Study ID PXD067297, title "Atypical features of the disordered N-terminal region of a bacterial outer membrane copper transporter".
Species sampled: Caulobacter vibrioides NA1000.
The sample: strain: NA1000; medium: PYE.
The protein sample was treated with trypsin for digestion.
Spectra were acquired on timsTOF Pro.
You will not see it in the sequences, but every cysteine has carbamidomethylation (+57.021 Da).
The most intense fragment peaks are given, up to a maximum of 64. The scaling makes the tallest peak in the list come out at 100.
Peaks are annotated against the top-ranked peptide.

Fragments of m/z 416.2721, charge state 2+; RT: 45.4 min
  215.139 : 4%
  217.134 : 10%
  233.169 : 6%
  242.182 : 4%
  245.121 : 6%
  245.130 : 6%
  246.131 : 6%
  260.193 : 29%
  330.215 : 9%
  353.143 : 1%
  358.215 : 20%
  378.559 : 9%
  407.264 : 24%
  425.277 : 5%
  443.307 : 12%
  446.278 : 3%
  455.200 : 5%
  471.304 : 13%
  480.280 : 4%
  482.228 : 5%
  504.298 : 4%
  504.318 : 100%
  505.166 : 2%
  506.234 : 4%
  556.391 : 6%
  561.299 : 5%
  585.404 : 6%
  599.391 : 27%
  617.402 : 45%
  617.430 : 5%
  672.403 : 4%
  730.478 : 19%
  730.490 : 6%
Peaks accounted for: {"y2": 260.193, "y3": 407.264, "y4": 504.318, "y5": 617.402, "y6": 730.490, "b2": 215.139, "b4": 425.277, "internal PF-CO": 217.134, "internal PF": 245.130, "internal LPF": 358.215}
Peptide call: TLLPFIK [very strong, 99%]
PTMs: none; Formula: C42H70N8O9; Error: +3.7 ppm; Measured neutral mass: 830.530 Da; Order not fixed by the main ion series: I6-K7